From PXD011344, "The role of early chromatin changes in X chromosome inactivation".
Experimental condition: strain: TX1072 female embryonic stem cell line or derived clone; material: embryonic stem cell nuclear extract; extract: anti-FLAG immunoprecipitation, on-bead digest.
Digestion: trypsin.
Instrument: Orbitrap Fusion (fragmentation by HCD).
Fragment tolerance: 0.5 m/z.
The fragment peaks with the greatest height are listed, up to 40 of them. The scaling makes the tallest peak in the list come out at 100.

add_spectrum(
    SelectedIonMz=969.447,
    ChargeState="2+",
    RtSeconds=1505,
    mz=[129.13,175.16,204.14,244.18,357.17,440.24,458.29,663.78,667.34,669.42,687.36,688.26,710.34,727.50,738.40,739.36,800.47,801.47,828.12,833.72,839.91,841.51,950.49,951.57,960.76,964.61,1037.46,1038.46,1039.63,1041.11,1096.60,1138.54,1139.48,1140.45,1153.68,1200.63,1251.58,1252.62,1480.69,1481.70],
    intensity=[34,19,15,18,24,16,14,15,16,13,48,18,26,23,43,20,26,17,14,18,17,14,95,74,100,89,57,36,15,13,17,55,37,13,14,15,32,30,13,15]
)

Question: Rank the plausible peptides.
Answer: KDLTGGDLTSPDASASSCGR
Match probability: 0.99

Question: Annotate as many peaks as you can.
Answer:
175.16 y1
667.34 y7
738.40 y8
950.49 y10
1037.46 y11
1138.54 y12
1251.58 y13
1480.69 y16
244.18 b2
357.17 b3
458.29 b4
687.36 b7
800.47 b8
1200.63 b12
440.24 b4-18
669.42 b7-18
960.76 p-18(2+)
688.26 b7 M+1
739.36 y8 M+1
801.47 b8 M+1
1038.46 y11 M+1
1139.48 y12 M+1
1252.62 y13 M+1

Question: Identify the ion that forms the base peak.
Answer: Peak m/z 960.76 -> p-18(2+): the whole peptide after loss of water.